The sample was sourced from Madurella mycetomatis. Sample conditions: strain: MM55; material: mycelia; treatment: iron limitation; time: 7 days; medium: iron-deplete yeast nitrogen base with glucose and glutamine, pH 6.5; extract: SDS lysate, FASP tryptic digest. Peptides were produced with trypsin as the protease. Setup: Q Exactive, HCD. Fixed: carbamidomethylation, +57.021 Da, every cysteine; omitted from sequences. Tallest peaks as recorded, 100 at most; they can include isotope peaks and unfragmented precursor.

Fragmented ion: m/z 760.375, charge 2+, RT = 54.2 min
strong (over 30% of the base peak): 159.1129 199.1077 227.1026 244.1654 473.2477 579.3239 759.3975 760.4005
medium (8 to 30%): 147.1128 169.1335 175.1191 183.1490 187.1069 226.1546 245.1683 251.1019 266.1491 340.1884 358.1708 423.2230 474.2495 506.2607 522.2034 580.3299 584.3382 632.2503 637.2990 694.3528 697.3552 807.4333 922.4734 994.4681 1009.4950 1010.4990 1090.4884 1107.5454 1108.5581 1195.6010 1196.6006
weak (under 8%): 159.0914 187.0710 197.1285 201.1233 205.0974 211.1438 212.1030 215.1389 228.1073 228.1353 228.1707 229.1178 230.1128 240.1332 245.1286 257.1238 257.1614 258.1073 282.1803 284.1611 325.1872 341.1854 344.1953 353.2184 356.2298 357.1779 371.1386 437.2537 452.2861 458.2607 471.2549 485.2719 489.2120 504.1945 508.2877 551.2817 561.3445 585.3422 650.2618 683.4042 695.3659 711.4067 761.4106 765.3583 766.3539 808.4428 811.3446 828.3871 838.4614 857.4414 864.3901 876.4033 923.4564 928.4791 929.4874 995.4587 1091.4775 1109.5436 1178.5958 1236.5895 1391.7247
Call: SVPELTQQMFDPK, probability 0.99
Calculated monoisotopic mass: 1518.7388 Da
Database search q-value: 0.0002
Labelled peaks: 147.1128 is y1, 159.1129 is a2, 187.1069 is b2, 226.1546 is y2-H2O, 244.1654 is y2, 245.1683 is y2 isotope, 266.1491 is b3-H2O, 284.1611 is b3, 340.1884 is internal PEL, 341.1854 is y3-H2O, 358.1708 is internal TQQ, 471.2549 is internal LTQQ, 489.2120 is internal TQQM, 506.2607 is y4, 522.2034 is internal QMFD, 637.2990 is y5, 697.3552 is internal PELTQQ, 765.3583 is y6, 876.4033 is y7-NH3, 994.4681 is y8, 1107.5454 is y9, 1108.5581 is y9 isotope, 1236.5895 is y10